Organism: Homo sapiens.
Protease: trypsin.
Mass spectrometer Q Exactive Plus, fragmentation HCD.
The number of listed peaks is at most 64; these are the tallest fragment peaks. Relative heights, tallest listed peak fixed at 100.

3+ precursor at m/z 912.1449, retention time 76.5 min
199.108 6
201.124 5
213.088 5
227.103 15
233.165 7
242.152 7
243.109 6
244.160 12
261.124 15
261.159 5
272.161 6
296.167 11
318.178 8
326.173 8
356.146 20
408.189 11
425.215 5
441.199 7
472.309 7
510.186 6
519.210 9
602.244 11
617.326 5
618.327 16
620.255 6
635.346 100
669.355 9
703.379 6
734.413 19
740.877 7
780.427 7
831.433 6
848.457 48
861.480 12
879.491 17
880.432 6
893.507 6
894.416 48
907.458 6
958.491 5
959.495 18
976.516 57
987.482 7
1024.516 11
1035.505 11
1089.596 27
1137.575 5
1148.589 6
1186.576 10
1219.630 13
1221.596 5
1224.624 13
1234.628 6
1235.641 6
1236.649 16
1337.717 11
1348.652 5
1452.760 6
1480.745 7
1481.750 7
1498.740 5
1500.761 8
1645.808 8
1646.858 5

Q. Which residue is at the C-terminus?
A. R, arginine.

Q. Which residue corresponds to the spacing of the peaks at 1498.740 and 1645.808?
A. Gap: 147.068 | Match: phenylalanine (F) | Residue mass: 147.068

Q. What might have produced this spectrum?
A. EK(+4.03)PYFPIPEEYTFIQNVPLEDR(+6.02) [0.99]

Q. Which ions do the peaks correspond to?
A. 635.346 y5+, 976.516 y8+, 848.457 y7+, 1089.596 y9+, 356.146 PEE internal, 734.413 y6+, 959.495 y8-NH3+, 879.491 b7+, 618.327 PYFPI internal, 227.103 PE internal, 261.124 PY internal, 244.160 b2-H2O+, 861.480 b7-H2O+, 296.167 y2+, 1337.717 y11+, 1024.516 y17-H2O++, 408.189 PYF internal, 519.210 PEEY internal, 669.355 b5+, 326.173 b5-H2O++, 1645.808 b13+, 318.178 y5++, 233.165 FI-CO internal, 242.152 IQ internal, 199.108 PE-CO internal, 831.433 y7-NH3+, 620.255 PEEYT internal, 1235.641 b10+ iso1, 1234.628 b10+, 243.109 QN internal, 1498.740 b12+, 261.159 FI internal